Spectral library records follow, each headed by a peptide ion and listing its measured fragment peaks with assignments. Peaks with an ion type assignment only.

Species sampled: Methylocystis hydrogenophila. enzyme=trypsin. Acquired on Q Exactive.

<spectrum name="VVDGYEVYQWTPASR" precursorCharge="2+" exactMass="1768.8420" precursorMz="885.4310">
<ms2>
  <p mz="136.08" intensity="0.204" assignment="Imm-Y"/>
  <p mz="169.10" intensity="0.041" assignment="internal-PA"/>
  <p mz="171.15" intensity="0.447" assignment="a2"/>
  <p mz="175.12" intensity="0.111" assignment="y1"/>
  <p mz="199.14" intensity="0.202" assignment="b2"/>
  <p mz="201.12" intensity="0.041" assignment="internal-EV-28"/>
  <p mz="221.09" intensity="0.053" assignment="internal-GY"/>
  <p mz="229.12" intensity="0.044" assignment="internal-EV"/>
  <p mz="262.15" intensity="0.068" assignment="y2"/>
  <p mz="272.12" intensity="0.055" assignment="internal-VDG"/>
  <p mz="292.13" intensity="0.021" assignment="internal-YQ"/>
  <p mz="293.11" intensity="0.064" assignment="internal-YE"/>
  <p mz="314.17" intensity="0.082" assignment="b3"/>
  <p mz="336.12" intensity="0.194" assignment="internal-DGY"/>
  <p mz="350.13" intensity="0.075" assignment="internal-GYE"/>
  <p mz="371.19" intensity="0.069" assignment="b4"/>
  <p mz="392.18" intensity="0.026" assignment="internal-YEV"/>
  <p mz="413.21" intensity="0.049" assignment="y4-17"/>
  <p mz="430.24" intensity="0.842" assignment="y4"/>
  <p mz="435.19" intensity="0.166" assignment="internal-VDGY"/>
  <p mz="449.20" intensity="0.060" assignment="internal-GYEV"/>
  <p mz="465.16" intensity="0.158" assignment="internal-DGYE"/>
  <p mz="506.26" intensity="0.129" assignment="a5"/>
  <p mz="531.29" intensity="0.432" assignment="y5"/>
  <p mz="534.25" intensity="0.077" assignment="b5"/>
  <p mz="635.30" intensity="0.050" assignment="a6"/>
  <p mz="645.28" intensity="0.070" assignment="b6-18"/>
  <p mz="663.30" intensity="0.271" assignment="b6"/>
  <p mz="717.37" intensity="0.450" assignment="y6"/>
  <p mz="762.37" intensity="0.084" assignment="b7"/>
  <p mz="828.40" intensity="0.064" assignment="y7-17"/>
  <p mz="845.43" intensity="0.424" assignment="y7"/>
  <p mz="991.46" intensity="0.053" assignment="y8-17"/>
  <p mz="1008.49" intensity="1.000" assignment="y8"/>
  <p mz="1107.56" intensity="0.449" assignment="y9"/>
  <p mz="1219.58" intensity="0.023" assignment="y10-17"/>
  <p mz="1236.60" intensity="0.485" assignment="y10"/>
  <p mz="1399.66" intensity="0.090" assignment="y11"/>
  <p mz="1456.68" intensity="0.129" assignment="y12"/>
  <p mz="1571.72" intensity="0.356" assignment="y13"/>
</ms2>
</spectrum>
Probability: 99%

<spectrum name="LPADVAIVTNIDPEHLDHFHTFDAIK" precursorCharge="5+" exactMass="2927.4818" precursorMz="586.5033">
<ms2>
  <p mz="201.12" intensity="0.100" assignment="internal-VT"/>
  <p mz="211.14" intensity="0.188" assignment="b2"/>
  <p mz="216.10" intensity="0.426" assignment="internal-TN"/>
  <p mz="227.10" intensity="0.102" assignment="internal-PE"/>
  <p mz="228.13" intensity="0.085" assignment="internal-NI"/>
  <p mz="284.12" intensity="0.457" assignment="internal-PAD"/>
  <p mz="284.20" intensity="0.063" assignment="internal-VAI"/>
  <p mz="286.14" intensity="0.095" assignment="internal-ADV"/>
  <p mz="331.23" intensity="0.128" assignment="y3"/>
  <p mz="383.19" intensity="0.248" assignment="internal-PADV"/>
  <p mz="397.21" intensity="0.116" assignment="b4"/>
  <p mz="416.22" intensity="0.074" assignment="y7^2"/>
  <p mz="444.21" intensity="0.077" assignment="internal-TNID"/>
  <p mz="454.23" intensity="0.449" assignment="internal-PADVA"/>
  <p mz="496.28" intensity="0.179" assignment="b5"/>
  <p mz="539.32" intensity="0.188" assignment="a6"/>
  <p mz="567.31" intensity="1.000" assignment="b6"/>
  <p mz="569.61" intensity="0.367" assignment="y14^3"/>
  <p mz="592.27" intensity="0.130" assignment="internal-PEHLD"/>
  <p mz="607.96" intensity="0.126" assignment="y15^3"/>
  <p mz="645.65" intensity="0.064" assignment="y16^3"/>
  <p mz="652.40" intensity="0.167" assignment="a7"/>
  <p mz="680.40" intensity="0.582" assignment="b7"/>
  <p mz="683.67" intensity="0.104" assignment="y17^3"/>
  <p mz="694.38" intensity="0.159" assignment="y6"/>
  <p mz="717.35" intensity="0.205" assignment="y18^3"/>
  <p mz="740.87" intensity="0.239" assignment="y12^2"/>
  <p mz="831.44" intensity="0.146" assignment="y7"/>
  <p mz="844.91" intensity="0.146" assignment="y14-18^2"/>
  <p mz="853.92" intensity="0.996" assignment="y14^2"/>
  <p mz="902.42" intensity="0.065" assignment="y15-18^2"/>
  <p mz="902.92" intensity="0.083" assignment="y15-17^2"/>
  <p mz="911.43" intensity="0.488" assignment="y15^2"/>
  <p mz="967.97" intensity="0.163" assignment="y16^2"/>
  <p mz="1025.00" intensity="0.092" assignment="y17^2"/>
  <p mz="1115.56" intensity="0.106" assignment="y9"/>
  <p mz="1230.59" intensity="0.065" assignment="y10"/>
</ms2>
</spectrum>
Probability: 99%

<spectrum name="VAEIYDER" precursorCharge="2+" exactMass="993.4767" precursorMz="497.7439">
<ms2>
  <p mz="72.08" intensity="1.000" assignment="Imm-V"/>
  <p mz="84.04" intensity="0.047" assignment="Imm-E-18"/>
  <p mz="86.10" intensity="0.366" assignment="Imm-L/I"/>
  <p mz="88.04" intensity="0.039" assignment="Imm-D"/>
  <p mz="102.06" intensity="0.097" assignment="Imm-E"/>
  <p mz="136.08" intensity="0.134" assignment="Imm-Y"/>
  <p mz="143.12" intensity="0.663" assignment="a2"/>
  <p mz="171.11" intensity="0.696" assignment="b2"/>
  <p mz="173.09" intensity="0.073" assignment="internal-AE-28"/>
  <p mz="175.12" intensity="0.187" assignment="y1"/>
  <p mz="201.09" intensity="0.115" assignment="internal-AE"/>
  <p mz="272.16" intensity="0.097" assignment="a3"/>
  <p mz="291.63" intensity="0.054" assignment="y4^2"/>
  <p mz="300.16" intensity="0.219" assignment="b3"/>
  <p mz="304.16" intensity="0.515" assignment="y2"/>
  <p mz="314.17" intensity="0.027" assignment="internal-AEI"/>
  <p mz="419.19" intensity="0.108" assignment="y3"/>
  <p mz="582.25" intensity="0.348" assignment="y4"/>
  <p mz="695.34" intensity="0.276" assignment="y5"/>
  <p mz="806.36" intensity="0.069" assignment="y6-18"/>
  <p mz="824.38" intensity="0.479" assignment="y6"/>
  <p mz="895.42" intensity="0.336" assignment="y7"/>
</ms2>
</spectrum>
Probability: 99%

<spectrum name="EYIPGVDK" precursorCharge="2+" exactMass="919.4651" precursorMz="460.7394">
<ms2>
  <p mz="70.07" intensity="0.158" assignment="Imm-P"/>
  <p mz="72.08" intensity="0.069" assignment="Imm-V"/>
  <p mz="84.05" intensity="0.015" assignment="Imm-E-18"/>
  <p mz="84.08" intensity="0.026" assignment="Imm-K-17"/>
  <p mz="86.10" intensity="1.000" assignment="Imm-L/I"/>
  <p mz="102.06" intensity="0.039" assignment="a1"/>
  <p mz="129.10" intensity="0.043" assignment="y1-18"/>
  <p mz="130.09" intensity="0.021" assignment="y1-17"/>
  <p mz="136.08" intensity="0.070" assignment="Imm-Y"/>
  <p mz="147.11" intensity="0.045" assignment="y1"/>
  <p mz="155.08" intensity="0.069" assignment="internal-PG"/>
  <p mz="244.13" intensity="0.017" assignment="y2-18"/>
  <p mz="254.15" intensity="0.061" assignment="internal-PGV"/>
  <p mz="258.14" intensity="0.202" assignment="y5^2"/>
  <p mz="262.14" intensity="0.126" assignment="y2"/>
  <p mz="265.12" intensity="0.239" assignment="a2"/>
  <p mz="275.10" intensity="0.066" assignment="b2-18"/>
  <p mz="293.11" intensity="0.159" assignment="b2"/>
  <p mz="314.69" intensity="0.015" assignment="y6^2"/>
  <p mz="361.21" intensity="0.035" assignment="y3"/>
  <p mz="369.18" intensity="0.162" assignment="internal-PGVD"/>
  <p mz="418.23" intensity="0.097" assignment="y4"/>
  <p mz="497.27" intensity="0.051" assignment="y5-18"/>
  <p mz="515.28" intensity="0.691" assignment="y5"/>
  <p mz="610.35" intensity="0.014" assignment="y6-18"/>
  <p mz="628.37" intensity="0.077" assignment="y6"/>
</ms2>
</spectrum>
Probability: 99%

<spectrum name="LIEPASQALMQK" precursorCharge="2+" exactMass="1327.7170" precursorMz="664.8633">
<ms2>
  <p mz="101.11" intensity="0.033" assignment="Imm-K"/>
  <p mz="102.06" intensity="0.031" assignment="Imm-E"/>
  <p mz="129.10" intensity="0.171" assignment="y1-18"/>
  <p mz="130.09" intensity="0.056" assignment="y1-17"/>
  <p mz="141.10" intensity="0.043" assignment="internal-PA-28"/>
  <p mz="147.11" intensity="0.114" assignment="y1"/>
  <p mz="169.10" intensity="0.068" assignment="internal-PA"/>
  <p mz="199.18" intensity="1.000" assignment="a2"/>
  <p mz="209.09" intensity="0.049" assignment="internal-EP-18"/>
  <p mz="215.14" intensity="0.032" assignment="internal-IE-28"/>
  <p mz="227.10" intensity="0.036" assignment="internal-EP"/>
  <p mz="227.18" intensity="0.599" assignment="b2"/>
  <p mz="243.13" intensity="0.063" assignment="internal-IE"/>
  <p mz="257.16" intensity="0.028" assignment="y2-18"/>
  <p mz="258.14" intensity="0.055" assignment="y2-17"/>
  <p mz="275.17" intensity="0.063" assignment="y2"/>
  <p mz="356.22" intensity="0.105" assignment="b3"/>
  <p mz="384.19" intensity="0.032" assignment="internal-PASQ"/>
  <p mz="406.21" intensity="0.121" assignment="y3"/>
  <p mz="455.22" intensity="0.048" assignment="internal-PASQA"/>
  <p mz="478.26" intensity="0.030" assignment="y9-18^2"/>
  <p mz="487.26" intensity="0.365" assignment="y9^2"/>
  <p mz="519.30" intensity="0.116" assignment="y4"/>
  <p mz="568.31" intensity="0.082" assignment="internal-PASQAL"/>
  <p mz="590.33" intensity="0.157" assignment="y5"/>
  <p mz="718.39" intensity="0.061" assignment="y6"/>
  <p mz="805.42" intensity="0.156" assignment="y7"/>
  <p mz="876.46" intensity="0.108" assignment="y8"/>
  <p mz="955.51" intensity="0.026" assignment="y9-18"/>
  <p mz="973.51" intensity="0.745" assignment="y9"/>
  <p mz="1102.56" intensity="0.228" assignment="y10"/>
</ms2>
</spectrum>
Probability: 99%